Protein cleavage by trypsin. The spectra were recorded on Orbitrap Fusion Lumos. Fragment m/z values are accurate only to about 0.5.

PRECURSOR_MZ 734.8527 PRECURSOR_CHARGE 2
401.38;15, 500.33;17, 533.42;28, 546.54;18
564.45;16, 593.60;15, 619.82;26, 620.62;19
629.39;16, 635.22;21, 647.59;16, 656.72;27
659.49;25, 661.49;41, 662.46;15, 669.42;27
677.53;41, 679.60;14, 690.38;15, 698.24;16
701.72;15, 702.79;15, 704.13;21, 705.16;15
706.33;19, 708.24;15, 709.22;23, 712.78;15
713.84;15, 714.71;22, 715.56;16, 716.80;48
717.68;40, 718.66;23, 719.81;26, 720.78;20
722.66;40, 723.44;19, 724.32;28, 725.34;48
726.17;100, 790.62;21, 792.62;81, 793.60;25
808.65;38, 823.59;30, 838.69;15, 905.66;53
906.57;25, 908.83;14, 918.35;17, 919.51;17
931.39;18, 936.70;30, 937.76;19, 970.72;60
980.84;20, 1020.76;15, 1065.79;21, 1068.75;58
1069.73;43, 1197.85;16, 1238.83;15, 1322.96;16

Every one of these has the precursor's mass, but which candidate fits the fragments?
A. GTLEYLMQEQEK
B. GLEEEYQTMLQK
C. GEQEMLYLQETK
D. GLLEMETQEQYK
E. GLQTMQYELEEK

Final answer: A, GTLEYLMQEQEK. b and y ions matched: 14 for A, 3 for B, 2 for C, 3 for D and 5 for E.

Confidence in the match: very high, 99%
Assignments:
726.17  prec-H2O(2+)
792.62  y6
1068.75  y8
905.66  y7
1069.73  y8+i
661.49  y5
677.53  b6
808.65  b7
936.70  b8
533.42  y4
659.49  b6-H2O
793.60  y6+i
906.57  y7+i
790.62  b7-H2O
1065.79  b9
937.76  b8+i
546.54  b5-H2O
1197.85  y9
564.45  b5
662.46  y5+i
401.38  b4